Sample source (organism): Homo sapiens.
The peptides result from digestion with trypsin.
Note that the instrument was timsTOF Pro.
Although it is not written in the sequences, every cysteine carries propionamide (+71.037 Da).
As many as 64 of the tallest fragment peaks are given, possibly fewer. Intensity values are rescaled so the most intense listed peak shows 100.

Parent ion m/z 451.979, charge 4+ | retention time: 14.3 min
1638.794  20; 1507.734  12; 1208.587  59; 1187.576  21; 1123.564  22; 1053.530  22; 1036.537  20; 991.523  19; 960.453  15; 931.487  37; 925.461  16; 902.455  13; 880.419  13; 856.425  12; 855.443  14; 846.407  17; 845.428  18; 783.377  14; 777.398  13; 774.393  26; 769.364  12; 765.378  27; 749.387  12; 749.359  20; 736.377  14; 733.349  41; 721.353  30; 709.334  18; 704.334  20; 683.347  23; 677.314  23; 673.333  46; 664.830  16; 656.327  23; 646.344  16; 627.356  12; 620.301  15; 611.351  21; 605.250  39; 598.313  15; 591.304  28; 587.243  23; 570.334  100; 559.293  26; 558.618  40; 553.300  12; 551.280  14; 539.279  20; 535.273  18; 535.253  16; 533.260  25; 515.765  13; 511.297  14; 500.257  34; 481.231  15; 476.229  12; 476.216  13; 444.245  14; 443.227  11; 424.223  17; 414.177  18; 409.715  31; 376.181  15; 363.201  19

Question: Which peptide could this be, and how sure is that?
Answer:
  MATRPPDRPEGPHTSR (0.99)

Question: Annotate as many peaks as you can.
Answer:
1208.59,b(11)
673.33,y(12)^2
558.62,y(15)^3
500.26,y(4)
765.38,y(7)-H2O
539.28,b(5)-H2O
1036.54,y(9)
363.20,y(3)
664.83,y(12)-NH3^2
925.46,b(8)
376.18,b(7)-H2O^2
783.38,y(7)
880.42,y(8)
769.36,b(7)

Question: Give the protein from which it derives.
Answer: Receptor-type tyrosine-protein phosphatase N2 (PTPRN2, Q92932), residues 674 to 689.

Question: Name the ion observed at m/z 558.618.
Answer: m/z 558.618 is y(15)^3: the last 15 residues (ATRPPDRPEGPHTSR), charge 3+.